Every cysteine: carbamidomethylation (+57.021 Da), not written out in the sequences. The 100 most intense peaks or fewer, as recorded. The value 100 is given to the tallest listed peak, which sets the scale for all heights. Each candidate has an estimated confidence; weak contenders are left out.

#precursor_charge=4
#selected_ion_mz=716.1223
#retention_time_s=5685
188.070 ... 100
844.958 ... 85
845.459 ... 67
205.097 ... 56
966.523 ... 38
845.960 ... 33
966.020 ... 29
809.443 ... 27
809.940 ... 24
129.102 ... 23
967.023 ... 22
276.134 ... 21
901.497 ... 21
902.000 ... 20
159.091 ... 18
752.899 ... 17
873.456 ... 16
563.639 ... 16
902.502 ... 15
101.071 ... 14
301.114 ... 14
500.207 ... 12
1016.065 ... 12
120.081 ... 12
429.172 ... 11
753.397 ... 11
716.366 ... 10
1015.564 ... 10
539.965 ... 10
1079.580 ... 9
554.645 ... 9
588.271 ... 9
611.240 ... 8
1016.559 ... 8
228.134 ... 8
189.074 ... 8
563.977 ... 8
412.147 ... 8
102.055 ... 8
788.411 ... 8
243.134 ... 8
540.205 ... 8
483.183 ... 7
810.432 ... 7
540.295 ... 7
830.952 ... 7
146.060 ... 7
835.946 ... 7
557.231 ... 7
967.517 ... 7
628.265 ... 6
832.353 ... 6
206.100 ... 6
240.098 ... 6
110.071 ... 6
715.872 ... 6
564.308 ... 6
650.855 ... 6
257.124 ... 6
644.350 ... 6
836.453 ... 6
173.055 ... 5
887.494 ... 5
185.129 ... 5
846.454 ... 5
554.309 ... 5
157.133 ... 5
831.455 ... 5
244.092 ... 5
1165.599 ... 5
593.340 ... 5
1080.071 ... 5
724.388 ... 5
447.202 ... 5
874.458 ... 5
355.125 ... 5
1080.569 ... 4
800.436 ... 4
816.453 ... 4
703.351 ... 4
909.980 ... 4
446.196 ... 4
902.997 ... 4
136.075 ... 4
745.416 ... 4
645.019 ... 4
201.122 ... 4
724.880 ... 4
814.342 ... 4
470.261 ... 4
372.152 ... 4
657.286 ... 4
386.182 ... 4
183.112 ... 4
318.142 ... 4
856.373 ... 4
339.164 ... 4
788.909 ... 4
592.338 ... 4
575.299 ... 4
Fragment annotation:
101.071  Imm-Q
102.055  Imm-E
120.081  Imm-F
157.133  LA-CO internal
159.091  Imm-W
173.055  GD internal
185.129  LA internal
205.097  y_1
206.100  y_1 13C
228.134  VQ internal
243.134  IE internal
244.092  DQ internal
257.124  QQ internal
276.134  y_2
301.114  QGD internal
372.152  DQQ internal
386.182  y_3-H2O
429.172  QGDQ internal
447.202  b_4
470.261  IEVQ internal
539.965  b_16+++
540.295  b_16+++ 13C
563.639  b_17+++
563.977  b_17+++ 13C
564.308  b_17+++ 13C2
575.299  b_5
593.340  b_12++
644.350  b_19+++
650.855  b_13++
703.351  b_7
724.388  b_14++
752.899  b_15++
753.397  b_15++ 13C
800.436  b_16-H2O++
809.443  b_16++
809.940  b_16++ 13C
814.342  y_7-H2O
832.353  y_7
835.946  b_17-H2O++
836.453  b_17-H2O++ 13C
844.958  b_17++
845.459  a_9
873.456  b_9
874.458  b_9 13C
901.497  b_18++
902.000  b_18++ 13C
902.502  b_18++ 13C2
902.997  b_18++ 13C3
966.020  b_19++
966.523  b_19++ 13C
967.023  b_19++ 13C2
967.517  b_19++ 13C3
1015.564  b_20++
1016.065  b_20++ 13C
1016.559  b_20++ 13C2
1079.580  b_21++
1165.599  b_23++
Candidates:
- ASKCKGAAVKLADFGLAIEVQGDQQAW: 99%
Modifications: only the fixed ones; Calculated monoisotopic mass: 2860.4542 Da; Explained intensity: 67%; Cleavages seen: 17 of 26; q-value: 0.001; From protein: Calcium/calmodulin-dependent protein kinase type II subunit beta (CAMK2B, Q13554); Protein positions: 145-171; Observed mass: 2860.460 Da; Stretches of unproven order: A1-C4, G6-A7, A8-V9, K10-A12, G22-D23

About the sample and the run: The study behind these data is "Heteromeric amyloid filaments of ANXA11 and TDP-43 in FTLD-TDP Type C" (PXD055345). The sample derives from Homo sapiens. Recorded for this sample: material: prefrontal cortex, sarkosyl-insoluble filament extract; clinical group: FTLD-TDP type C; extract: sarkosyl-insoluble, chymotrypsin digest; fraction: 5. The peptides come from proteins digested with chymotrypsin. The peptide ions were fragmented by HCD; the mass spectrometer was Q Exactive Plus.